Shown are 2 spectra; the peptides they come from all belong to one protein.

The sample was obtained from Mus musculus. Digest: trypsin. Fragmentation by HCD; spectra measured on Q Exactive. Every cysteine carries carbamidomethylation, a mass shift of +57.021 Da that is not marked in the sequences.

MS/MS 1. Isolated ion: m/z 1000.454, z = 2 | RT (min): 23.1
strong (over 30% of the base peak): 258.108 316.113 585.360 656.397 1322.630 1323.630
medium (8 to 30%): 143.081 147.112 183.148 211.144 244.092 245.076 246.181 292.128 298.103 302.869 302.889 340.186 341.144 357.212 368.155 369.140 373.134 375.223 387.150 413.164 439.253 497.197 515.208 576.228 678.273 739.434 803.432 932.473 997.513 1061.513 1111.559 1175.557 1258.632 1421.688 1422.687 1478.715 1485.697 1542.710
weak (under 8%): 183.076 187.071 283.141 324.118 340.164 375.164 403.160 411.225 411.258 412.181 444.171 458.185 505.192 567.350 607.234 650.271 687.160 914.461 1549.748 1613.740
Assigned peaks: 147.11 = y1, 246.18 = y2, 375.22 = y3, 585.36 = y5, 656.40 = y6, 803.43 = y7, 932.47 = y8, 1061.51 = y9, 1175.56 = y10, 1322.63 = y11, 1485.70 = y12, 1542.71 = y13, 1613.74 = y14, 143.08 = b2, 258.11 = b3, 387.15 = b4, 458.19 = b5, 515.21 = b6, 678.27 = b7, 357.21 = y3-H2O, 567.35 = y5-H2O, 739.43 = y7-CH4SO, 914.46 = y8-H2O, 997.51 = y9-CH4SO, 1111.56 = y10-CH4SO, 1258.63 = y11-CH4SO, 1421.69 = y12-CH4SO, 1478.72 = y13-CH4SO, 1549.75 = y14-CH4SO, 369.14 = b4-H2O, 497.20 = b6-H2O, 183.15 = PI-CO internal, 187.07 = AN[+0.9840] internal, 211.14 = PI internal, 244.09 = NE internal, 245.08 = N[+0.9840]E internal, 292.13 = AGY internal, 298.10 = AN[+0.9840]E-H2O internal, 316.11 = AN[+0.9840]E internal, 340.19 = PIE internal, 373.13 = NEE internal, 411.23 = APIE internal, 439.25 = PIEV internal, 1323.63 = y11 M+1, 1422.69 = y12-CH4SO M+1
Leading candidate: AAN[+0.9840]EAGYFNEEM[+15.9949]APIEVK
Confidence in the match: near certain

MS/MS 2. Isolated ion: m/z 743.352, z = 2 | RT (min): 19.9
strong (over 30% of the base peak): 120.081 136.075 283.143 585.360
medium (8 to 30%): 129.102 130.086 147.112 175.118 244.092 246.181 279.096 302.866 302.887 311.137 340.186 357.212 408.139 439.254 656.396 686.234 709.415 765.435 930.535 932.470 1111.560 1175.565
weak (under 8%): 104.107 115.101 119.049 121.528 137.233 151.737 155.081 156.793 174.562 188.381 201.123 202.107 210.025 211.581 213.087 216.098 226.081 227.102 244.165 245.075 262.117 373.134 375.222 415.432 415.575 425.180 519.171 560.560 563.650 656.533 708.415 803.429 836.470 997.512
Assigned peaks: 147.11 = y1, 246.18 = y2, 375.22 = y3, 585.36 = y5, 656.40 = y6, 803.43 = y7, 932.47 = y8, 1175.57 = y10, 311.14 = b2, 425.18 = b3, 129.10 = y1-H2O, 130.09 = y1-NH3, 357.21 = y3-H2O, 997.51 = y9-CH4SO, 1111.56 = y10-CH4SO, 283.14 = a2, 216.10 = NE-CO internal, 226.08 = NE-H2O internal, 244.09 = NE internal, 262.12 = FN internal, 340.19 = PIE internal, 373.13 = NEE internal, 439.25 = PIEV internal, 120.08 = imm(F), 136.08 = imm(Y)
Leading candidate: YFNEEM[+15.9949]APIEVK
Confidence in the match: near certain

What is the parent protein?
3-ketoacyl-CoA thiolase, mitochondrial (Acaa2, Q8BWT1).

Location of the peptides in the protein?
AANEAGYFNEEMAPIEVK (192-209), YFNEEMAPIEVK (198-209).

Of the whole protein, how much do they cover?
They cover 5% of the protein, 18 of its 397 residues.